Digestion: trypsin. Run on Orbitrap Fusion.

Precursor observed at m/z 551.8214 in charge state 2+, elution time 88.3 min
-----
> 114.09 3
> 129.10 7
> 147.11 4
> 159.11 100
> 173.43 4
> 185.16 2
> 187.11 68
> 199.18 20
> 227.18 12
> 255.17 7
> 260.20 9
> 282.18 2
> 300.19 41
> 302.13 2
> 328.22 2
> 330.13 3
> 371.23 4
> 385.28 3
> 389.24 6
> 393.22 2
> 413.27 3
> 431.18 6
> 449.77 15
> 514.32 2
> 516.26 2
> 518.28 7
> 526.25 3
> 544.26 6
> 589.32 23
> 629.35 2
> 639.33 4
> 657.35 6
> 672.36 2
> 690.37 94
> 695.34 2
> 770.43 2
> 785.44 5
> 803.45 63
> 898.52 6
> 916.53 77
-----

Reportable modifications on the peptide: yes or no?
The answer is no.

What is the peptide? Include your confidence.
SVLLTAEELK
Estimated probability: 99%
Lower-ranked matches: none in contention

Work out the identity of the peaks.
129.10 y1-H2O | 147.11 y1 | 159.11 a2 | 187.11 b2 | 199.18 int(LL-CO) | 227.18 int(LL) | 260.20 y2 | 282.18 b3-H2O | 300.19 b3 | 302.13 int(TAE) | 328.22 int(LLT) | 330.13 int(AEE) | 371.23 y3-H2O | 385.28 a4 | 389.24 y3 | 393.22 y7-H2O^2 | 413.27 b4 | 431.18 int(TAEE) | 449.77 y8-H2O^2 | 514.32 b5 | 518.28 y4 | 589.32 y5 | 672.36 y6-H2O | 690.37 y6 | 785.44 y7-H2O | 803.45 y7 | 898.52 y8-H2O | 916.53 y8